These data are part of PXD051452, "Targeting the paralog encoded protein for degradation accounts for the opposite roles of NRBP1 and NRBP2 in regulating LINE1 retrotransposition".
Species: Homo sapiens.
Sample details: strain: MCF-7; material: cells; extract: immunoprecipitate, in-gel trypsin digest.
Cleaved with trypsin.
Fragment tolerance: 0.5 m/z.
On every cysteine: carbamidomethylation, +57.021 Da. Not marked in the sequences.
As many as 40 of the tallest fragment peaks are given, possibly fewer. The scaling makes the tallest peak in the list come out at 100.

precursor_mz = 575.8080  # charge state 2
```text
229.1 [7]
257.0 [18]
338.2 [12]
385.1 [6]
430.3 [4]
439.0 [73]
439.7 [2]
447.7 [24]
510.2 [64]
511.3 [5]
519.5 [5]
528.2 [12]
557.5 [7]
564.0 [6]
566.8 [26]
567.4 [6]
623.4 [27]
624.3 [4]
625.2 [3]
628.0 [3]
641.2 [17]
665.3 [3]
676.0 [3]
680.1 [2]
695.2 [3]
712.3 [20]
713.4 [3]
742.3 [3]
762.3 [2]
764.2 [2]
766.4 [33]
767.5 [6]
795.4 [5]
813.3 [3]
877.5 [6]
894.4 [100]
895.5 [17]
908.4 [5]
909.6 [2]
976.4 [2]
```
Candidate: LE(+14.02)QE(+14.02)IATYR, 90%
Mods: methylation on E2 and methylation on E4
Calculated monoisotopic mass: 1149.6030 Da
Precursor error: -1.3 ppm
Matched intensity: 89%
Precursor neutral mass: 1149.601 Da
Residues the ladder does not order: none
Fragment annotation: 229.1 is a2+, 257.0 is b2+, 338.2 is y2+, 385.1 is b3+, 439.0 is y3+, 447.7 is y7++, 510.2 is y4+, 519.5 is y8++, 528.2 is b4+, 566.8 is p-H2O++, 623.4 is y5+, 641.2 is b5+, 695.2 is b6-NH3+, 712.3 is b6+, 713.4 is b6+ 13C, 766.4 is y6+, 767.5 is y6+ 13C, 795.4 is b7-H2O+, 813.3 is b7+, 877.5 is y7-NH3+, 894.4 is y7+, 895.5 is y7+ 13C, 976.4 is b8+